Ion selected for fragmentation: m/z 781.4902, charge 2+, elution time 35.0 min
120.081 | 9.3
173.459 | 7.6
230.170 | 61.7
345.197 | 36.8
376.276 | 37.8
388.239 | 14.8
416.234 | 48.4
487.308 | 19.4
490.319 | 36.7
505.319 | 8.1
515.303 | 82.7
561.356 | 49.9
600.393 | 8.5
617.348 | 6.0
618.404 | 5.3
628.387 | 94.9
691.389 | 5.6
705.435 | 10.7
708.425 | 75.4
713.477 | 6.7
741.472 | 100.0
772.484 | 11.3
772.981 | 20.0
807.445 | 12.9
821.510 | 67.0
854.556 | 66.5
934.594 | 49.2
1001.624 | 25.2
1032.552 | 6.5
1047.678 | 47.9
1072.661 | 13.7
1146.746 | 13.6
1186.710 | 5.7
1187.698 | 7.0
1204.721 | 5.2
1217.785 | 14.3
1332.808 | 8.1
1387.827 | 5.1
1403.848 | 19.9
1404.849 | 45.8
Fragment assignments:
376.276 y1 +K(+229.16)
490.319 y2 +N
561.356 y3 +A
708.425 y4 +F
821.510 y5 +L
934.594 y6 +L
1047.678 y7 +L
1146.746 y8 +V
1217.785 y9 +A
345.197 b1 +(+229.16)-D
416.234 b2 +A
515.303 b3 +V
628.387 b4 +L
741.472 b5 +L
854.556 b6 +L
1001.624 b7 +F
1072.661 b8 +A
1186.710 b9 +N
388.239 a2
487.308 a3
600.393 a4
713.477 a5
772.484 precursor-18^2
772.981 precursor-17^2
120.081 imm. F
230.170 whole tag
Putative peptide: (+229.16)-DAVLLLFANK(+229.16), 99%
Mods: a TMT 6/10/11-plex tag on the N-terminus and a TMT 6/10/11-plex tag on K10; Calculated monoisotopic mass: 1560.9645 Da; Precursor mass error: +0.9 ppm; Bond coverage: 9 of 9; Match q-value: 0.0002; Species: Homo sapiens; Observed mass: 1560.966 Da

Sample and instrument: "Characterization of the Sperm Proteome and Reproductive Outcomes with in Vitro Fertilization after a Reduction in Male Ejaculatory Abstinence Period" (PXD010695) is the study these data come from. The biological material was derived from Homo sapiens. Sample details: material: sperm from semen; clinical group: normal. The peptides result from digestion with trypsin. Instrument used: Orbitrap Fusion. Fragmentation used: HCD.